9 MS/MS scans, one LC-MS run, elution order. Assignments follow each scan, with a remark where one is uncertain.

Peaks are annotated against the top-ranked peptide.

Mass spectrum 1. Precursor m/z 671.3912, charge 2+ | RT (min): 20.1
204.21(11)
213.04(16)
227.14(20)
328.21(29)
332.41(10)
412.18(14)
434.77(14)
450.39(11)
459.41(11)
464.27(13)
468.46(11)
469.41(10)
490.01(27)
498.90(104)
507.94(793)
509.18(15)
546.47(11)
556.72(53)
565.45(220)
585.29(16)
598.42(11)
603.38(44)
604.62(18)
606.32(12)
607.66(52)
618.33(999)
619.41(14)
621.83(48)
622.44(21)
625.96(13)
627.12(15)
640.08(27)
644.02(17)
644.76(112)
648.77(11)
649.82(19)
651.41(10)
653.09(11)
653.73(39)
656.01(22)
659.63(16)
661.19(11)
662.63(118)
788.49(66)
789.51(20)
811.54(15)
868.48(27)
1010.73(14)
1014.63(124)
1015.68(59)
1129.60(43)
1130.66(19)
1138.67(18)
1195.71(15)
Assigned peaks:
mz,ion
603.38,y5
788.49,y7
1014.63,y9
507.94,y9++
1129.60,y10
565.45,y10++
621.83,y11++
328.21,b3
498.90,y9-H2O++
662.63,p-H2O++
789.51,y7 iso1
1015.68,y9 iso1
1130.66,y10 iso1
Possible peptides:
- VLDPEGKGTIK[Carbamidomethyl]K (confidence 70%)
- VLDPEGKGTIKK[Carbamidomethyl] (confidence 5%)
Localization is not certain.

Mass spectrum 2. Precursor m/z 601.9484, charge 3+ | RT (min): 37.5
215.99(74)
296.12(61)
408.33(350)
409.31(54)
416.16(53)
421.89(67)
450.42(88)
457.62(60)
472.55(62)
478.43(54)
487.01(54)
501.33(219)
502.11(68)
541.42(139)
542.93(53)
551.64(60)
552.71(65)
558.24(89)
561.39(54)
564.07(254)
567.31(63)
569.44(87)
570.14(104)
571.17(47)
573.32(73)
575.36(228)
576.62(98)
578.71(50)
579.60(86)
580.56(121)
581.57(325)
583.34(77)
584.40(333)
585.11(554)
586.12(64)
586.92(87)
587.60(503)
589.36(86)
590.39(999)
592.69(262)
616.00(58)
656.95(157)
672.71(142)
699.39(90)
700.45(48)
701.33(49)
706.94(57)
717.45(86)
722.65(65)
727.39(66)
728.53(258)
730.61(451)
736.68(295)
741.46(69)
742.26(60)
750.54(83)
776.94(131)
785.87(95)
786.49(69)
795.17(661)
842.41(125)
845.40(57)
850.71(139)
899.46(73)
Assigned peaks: no assignments
Possible peptides: not identified

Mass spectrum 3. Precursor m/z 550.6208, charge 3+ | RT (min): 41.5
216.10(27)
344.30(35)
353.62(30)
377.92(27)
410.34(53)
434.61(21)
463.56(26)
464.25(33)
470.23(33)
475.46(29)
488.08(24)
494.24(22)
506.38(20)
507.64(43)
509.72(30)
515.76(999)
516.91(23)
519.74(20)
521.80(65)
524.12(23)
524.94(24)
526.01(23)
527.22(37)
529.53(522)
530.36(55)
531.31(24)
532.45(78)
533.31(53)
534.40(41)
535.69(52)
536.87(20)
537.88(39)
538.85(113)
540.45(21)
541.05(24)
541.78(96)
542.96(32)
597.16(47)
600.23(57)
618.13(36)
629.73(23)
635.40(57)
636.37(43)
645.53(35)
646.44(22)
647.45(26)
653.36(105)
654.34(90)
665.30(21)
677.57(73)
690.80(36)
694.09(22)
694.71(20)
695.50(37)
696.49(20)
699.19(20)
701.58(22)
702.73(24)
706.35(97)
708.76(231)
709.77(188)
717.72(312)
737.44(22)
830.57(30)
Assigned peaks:
mz,ion
635.40,y5
706.35,y6
653.36,y11++
717.72,y12++
216.10,b2
344.30,b3
708.76,y12-H2O++ or y12-NH3++
Possible peptides:
- SKQLEDELATMQKK via the M+1 peak (confidence 75%)
- SKQ[Deamidated]LEDELATMQKK (confidence 10%)
Protein's organism: Mus musculus

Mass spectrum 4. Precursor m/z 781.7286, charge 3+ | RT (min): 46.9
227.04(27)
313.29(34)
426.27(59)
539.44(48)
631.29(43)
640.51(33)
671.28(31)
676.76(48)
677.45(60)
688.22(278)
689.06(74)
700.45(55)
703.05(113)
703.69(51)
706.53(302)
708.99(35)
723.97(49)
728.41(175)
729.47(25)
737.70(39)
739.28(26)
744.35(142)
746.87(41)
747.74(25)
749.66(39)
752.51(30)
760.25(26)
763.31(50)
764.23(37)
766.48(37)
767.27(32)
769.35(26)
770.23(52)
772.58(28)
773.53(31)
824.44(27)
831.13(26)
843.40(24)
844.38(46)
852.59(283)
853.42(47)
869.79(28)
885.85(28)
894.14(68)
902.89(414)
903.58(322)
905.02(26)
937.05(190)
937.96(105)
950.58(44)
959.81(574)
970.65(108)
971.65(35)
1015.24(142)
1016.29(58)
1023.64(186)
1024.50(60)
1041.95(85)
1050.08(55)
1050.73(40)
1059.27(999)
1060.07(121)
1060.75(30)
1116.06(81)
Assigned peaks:
mz,ion
708.99,y12++
773.53,y13++
852.59,y15++
902.89,y16++
959.81,y17++
1023.64,y18++
1059.27,y19++
706.53,y19+++
744.35,y20+++
227.04,b2
426.27,b4
539.44,b5
Possible peptides:
- ILAQITGTEHLTESEN[Deamidated]DNTKK (confidence 45%)
- ILAQITGTEHLTESENDN[Deamidated]TKK (confidence 35%)
Localization is not certain.

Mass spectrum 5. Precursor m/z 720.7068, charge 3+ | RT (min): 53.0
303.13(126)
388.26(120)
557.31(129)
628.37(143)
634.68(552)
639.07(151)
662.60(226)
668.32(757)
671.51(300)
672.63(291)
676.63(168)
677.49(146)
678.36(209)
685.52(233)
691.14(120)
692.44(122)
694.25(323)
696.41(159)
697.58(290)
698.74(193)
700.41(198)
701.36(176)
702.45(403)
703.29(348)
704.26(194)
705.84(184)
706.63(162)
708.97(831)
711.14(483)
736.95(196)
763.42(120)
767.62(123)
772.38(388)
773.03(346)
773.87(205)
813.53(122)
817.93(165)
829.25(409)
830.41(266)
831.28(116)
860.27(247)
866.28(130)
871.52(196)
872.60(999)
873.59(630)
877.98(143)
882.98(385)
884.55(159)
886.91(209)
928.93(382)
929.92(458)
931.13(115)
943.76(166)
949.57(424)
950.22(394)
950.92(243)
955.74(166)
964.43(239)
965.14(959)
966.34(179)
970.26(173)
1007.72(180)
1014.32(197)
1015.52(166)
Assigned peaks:
mz,ion
388.26,y3
871.52,y7
557.31,y9++
639.07,y10++
767.62,y12++
817.93,y13++
950.92,y15++
634.68,y15+++
668.32,y16+++
813.53,b7
884.55,b8
886.91,b15++
943.76,b16++
1007.72,b17++
Possible peptides:
- ASTHETWAYGK[Carbamidomethyl]EQILLQK (confidence 65%)
- ASTHETWAYGKE[Carbamidomethyl]QILLQK (confidence 10%)
Localization is not certain.

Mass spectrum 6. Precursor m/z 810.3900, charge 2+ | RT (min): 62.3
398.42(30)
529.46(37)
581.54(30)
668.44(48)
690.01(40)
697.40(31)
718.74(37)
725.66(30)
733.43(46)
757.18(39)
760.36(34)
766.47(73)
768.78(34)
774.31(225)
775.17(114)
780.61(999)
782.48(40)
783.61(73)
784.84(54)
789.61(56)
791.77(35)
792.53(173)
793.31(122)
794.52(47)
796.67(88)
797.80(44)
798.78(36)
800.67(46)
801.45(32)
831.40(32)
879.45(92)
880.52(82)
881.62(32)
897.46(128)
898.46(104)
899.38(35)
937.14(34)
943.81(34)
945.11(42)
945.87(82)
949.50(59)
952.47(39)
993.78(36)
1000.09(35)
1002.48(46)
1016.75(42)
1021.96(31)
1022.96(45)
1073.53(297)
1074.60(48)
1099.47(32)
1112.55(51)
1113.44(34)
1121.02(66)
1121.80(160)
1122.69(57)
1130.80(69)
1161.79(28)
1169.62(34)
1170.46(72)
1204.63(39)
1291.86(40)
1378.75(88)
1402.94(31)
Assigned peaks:
mz,ion
581.54,y5
668.44,y6
945.87,y8
1016.75,y9
1073.53,y10
1204.63,y11
1291.86,y12
1378.75,y13
690.01,y13++
789.61,b8
952.47,b9
1402.94,b13
398.42,b4-H2O
529.46,b5-H2O
1074.60,y10 iso1
Possible peptides:
- [Carbamidomethyl]-ALSSMGANYSSYLAK (confidence 35%)

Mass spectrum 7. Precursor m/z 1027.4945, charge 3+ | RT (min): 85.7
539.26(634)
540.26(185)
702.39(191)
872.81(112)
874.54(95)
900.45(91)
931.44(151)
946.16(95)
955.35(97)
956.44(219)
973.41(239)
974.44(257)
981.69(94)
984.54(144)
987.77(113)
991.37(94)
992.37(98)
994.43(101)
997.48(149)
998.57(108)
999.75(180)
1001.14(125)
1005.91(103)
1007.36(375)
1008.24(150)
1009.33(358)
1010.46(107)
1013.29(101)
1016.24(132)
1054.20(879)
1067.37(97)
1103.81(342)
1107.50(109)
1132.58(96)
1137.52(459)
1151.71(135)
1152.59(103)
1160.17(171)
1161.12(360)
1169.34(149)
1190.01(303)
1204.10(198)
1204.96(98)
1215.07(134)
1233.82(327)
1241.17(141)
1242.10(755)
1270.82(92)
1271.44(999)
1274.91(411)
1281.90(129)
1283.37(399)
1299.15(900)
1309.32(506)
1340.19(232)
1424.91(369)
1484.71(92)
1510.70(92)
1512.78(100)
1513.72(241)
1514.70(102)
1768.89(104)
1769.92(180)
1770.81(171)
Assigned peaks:
mz,ion
539.26,y5
702.39,y6
1151.71,y10
1005.91,y17++
1054.20,y18++
1103.81,y19++
1169.34,y20++
1233.82,y21++
1283.37,y22++
1340.19,y23++
874.54,b9
973.41,b10
1009.33,b19++
1190.01,b22++
1271.44,b23++
1424.91,b26++
900.45,y8-NH3
955.35,b10-H2O
956.44,b18-H2O++ or b10-NH3
540.26,y5 iso1
1152.59,y10 iso1
Possible peptides:
- SGDAAIVEMVPGK[Carboxymethyl]PMC[Carbamidomethyl]VESFSQYPPLGR (confidence 35%)

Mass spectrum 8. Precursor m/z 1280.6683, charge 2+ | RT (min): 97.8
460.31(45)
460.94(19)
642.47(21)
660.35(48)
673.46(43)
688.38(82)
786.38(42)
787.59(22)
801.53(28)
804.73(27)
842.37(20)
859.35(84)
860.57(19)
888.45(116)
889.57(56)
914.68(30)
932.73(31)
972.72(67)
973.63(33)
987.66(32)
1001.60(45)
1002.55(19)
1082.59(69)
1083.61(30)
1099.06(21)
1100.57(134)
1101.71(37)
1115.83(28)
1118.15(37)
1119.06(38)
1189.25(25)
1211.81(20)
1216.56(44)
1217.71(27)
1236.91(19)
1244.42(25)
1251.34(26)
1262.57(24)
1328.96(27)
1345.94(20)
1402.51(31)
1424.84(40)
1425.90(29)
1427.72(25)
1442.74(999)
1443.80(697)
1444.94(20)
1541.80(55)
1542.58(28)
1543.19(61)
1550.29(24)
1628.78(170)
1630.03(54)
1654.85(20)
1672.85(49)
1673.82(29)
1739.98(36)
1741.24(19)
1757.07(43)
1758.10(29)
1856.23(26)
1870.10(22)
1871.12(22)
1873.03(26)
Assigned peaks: no assignments
Possible peptides: unknown

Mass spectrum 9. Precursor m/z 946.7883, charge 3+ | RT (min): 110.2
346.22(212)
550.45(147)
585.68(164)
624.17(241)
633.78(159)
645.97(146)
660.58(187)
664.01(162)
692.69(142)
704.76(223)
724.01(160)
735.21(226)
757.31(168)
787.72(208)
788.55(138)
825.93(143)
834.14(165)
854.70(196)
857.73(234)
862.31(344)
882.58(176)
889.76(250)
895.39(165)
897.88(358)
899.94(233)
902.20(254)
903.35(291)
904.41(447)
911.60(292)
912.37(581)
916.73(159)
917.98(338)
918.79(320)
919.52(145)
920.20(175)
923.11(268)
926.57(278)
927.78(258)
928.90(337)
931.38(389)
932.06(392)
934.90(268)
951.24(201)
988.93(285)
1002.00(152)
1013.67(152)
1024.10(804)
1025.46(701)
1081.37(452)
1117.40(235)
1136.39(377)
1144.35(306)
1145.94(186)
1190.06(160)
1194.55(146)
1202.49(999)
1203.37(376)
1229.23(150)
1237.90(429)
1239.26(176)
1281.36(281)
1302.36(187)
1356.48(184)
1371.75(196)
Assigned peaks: no assignments
Possible peptides: no peptide assigned

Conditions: Sampled organism(s): Mus musculus. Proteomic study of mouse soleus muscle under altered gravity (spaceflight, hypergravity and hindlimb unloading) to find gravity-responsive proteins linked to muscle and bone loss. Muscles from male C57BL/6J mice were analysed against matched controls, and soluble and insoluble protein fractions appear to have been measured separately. The digestion used trypsin. Data were collected with CID fragmentation on LTQ Orbitrap Elite. Fragment masses are of low resolution, good to about 0.5 m/z.